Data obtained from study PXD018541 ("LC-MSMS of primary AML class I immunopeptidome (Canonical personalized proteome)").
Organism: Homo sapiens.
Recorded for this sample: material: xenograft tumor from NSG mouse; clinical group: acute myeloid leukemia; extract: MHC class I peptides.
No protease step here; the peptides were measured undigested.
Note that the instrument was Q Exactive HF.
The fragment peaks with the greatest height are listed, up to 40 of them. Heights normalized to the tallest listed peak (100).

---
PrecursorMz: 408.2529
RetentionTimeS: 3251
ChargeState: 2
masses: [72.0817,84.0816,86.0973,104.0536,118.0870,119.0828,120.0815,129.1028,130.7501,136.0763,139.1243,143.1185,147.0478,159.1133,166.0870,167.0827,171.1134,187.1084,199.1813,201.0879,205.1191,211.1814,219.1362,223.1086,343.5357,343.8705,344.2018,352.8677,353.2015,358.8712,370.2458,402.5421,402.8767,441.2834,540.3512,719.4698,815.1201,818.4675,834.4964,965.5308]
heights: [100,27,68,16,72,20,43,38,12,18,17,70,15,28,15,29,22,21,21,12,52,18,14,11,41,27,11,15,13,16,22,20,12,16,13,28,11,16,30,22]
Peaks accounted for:
y(1): 118.0870
y(2): 205.1191
b(2): 171.1134
b(4): 370.2458
b(5): 441.2834
b(6): 540.3512
y(2)-H2O: 187.1084
a(2): 143.1185
Imm-V: 72.0817
Imm-K-NH3: 84.0816
Imm-L/I: 86.0973
Peptide: GLAKAVASV (confidence 0.98)
Calculated monoisotopic mass: 814.4913 Da
Intensity explained: 45%
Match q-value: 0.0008
From protein: Gem-associated protein 4 (GEMIN4, P57678)
Residues: 541-549
Measured neutral mass: 814.491 Da
Residues whose order the peaks leave open: G1-L2, A3-K4